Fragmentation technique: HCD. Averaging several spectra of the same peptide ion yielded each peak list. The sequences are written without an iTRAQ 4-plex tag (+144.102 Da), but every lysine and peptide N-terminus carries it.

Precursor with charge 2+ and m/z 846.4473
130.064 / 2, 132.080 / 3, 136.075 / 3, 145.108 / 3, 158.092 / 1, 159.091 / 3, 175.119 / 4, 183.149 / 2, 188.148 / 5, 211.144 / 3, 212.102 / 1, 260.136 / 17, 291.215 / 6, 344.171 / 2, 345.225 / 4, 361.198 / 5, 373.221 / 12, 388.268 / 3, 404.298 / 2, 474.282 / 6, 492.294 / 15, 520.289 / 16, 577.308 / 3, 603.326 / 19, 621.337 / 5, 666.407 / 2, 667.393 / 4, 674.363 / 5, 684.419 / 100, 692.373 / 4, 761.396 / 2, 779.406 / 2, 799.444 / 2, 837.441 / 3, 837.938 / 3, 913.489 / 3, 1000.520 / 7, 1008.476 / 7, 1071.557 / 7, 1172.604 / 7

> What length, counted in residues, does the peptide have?
13 residues in total.

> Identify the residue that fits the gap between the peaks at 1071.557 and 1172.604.
The spacing of 101.047 matches threonine (T), whose residue mass is 101.048.

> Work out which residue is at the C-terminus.
Arginine (R)

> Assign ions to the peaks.
y1 at 175.119; y2 at 361.198; y3 at 474.282; y5 at 684.419; y6 at 799.444; y7 at 913.489; y8 at 1000.520; y9 at 1071.557; y10 at 1172.604; b1 at 260.136; b2 at 373.221; b3 at 520.289; b4 at 621.337; b5 at 692.373; b6 at 779.406; b8 at 1008.476; y1-NH3 at 158.092; y2-NH3 at 344.171; y5-NH3 at 667.393; b4-H2O at 603.326; b5-H2O at 674.363; b6-H2O at 761.396; a2 at 345.225; a3 at 492.294; precursor-H2O^2 at 837.441; precursor-NH3^2 at 837.938; PL-CO internal at 183.149; PL internal at 211.144; Imm-W at 159.091; intact tag at 145.108

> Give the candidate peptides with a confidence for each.
DLFTASNDPLLWR
Confidence in the match: 0.99